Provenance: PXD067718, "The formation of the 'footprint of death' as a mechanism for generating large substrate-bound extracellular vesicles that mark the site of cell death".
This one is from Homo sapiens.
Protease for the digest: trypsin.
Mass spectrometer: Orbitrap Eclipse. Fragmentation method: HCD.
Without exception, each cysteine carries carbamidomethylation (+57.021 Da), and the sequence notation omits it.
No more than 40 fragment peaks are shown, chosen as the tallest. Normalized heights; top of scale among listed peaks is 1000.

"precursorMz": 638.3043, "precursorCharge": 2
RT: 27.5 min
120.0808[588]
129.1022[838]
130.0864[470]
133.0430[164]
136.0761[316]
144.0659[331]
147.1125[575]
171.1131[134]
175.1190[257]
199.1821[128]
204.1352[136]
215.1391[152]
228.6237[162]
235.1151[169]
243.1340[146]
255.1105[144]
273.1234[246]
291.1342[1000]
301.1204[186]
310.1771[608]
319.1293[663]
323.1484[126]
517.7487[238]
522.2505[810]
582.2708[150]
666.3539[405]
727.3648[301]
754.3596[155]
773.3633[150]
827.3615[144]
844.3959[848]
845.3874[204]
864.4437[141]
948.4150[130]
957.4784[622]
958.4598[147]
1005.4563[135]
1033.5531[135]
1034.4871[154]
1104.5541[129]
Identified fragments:
147.1125 → y1 +K
310.1771 → y2 +Y
522.2505 → y4 +PD
773.3633 → y6 +NH
844.3959 → y7 +A
957.4784 → y8 +I
1104.5541 → y9 +F
319.1293 → b2 +[Acetyl]-EF
754.3596 → b6
129.1022 → y1-H2O
130.0864 → y1-NH3
827.3615 → y7-NH3
301.1204 → b2-H2O
948.4150 → b8-H2O
144.0659 → a1
291.1342 → a2
323.1484 → int. ANH
120.0808 → Imm-F
136.0761 → Imm-Y
Interpretation: [Acetyl]-EFIANHPDYK, 85%
PTMs: acetylation on the N-terminus
Formula: C59H82N14O18
Precursor mass error: +0.7 ppm
Matched intensity: 69%
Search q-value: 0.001
Source protein: Glutamate--cysteine ligase catalytic subunit (GCLC, P48506)
Protein positions: 579-588
Organism: Homo sapiens
Neutral mass: 1274.594 Da
Residues the ladder does not order: N5-H6, P7-D8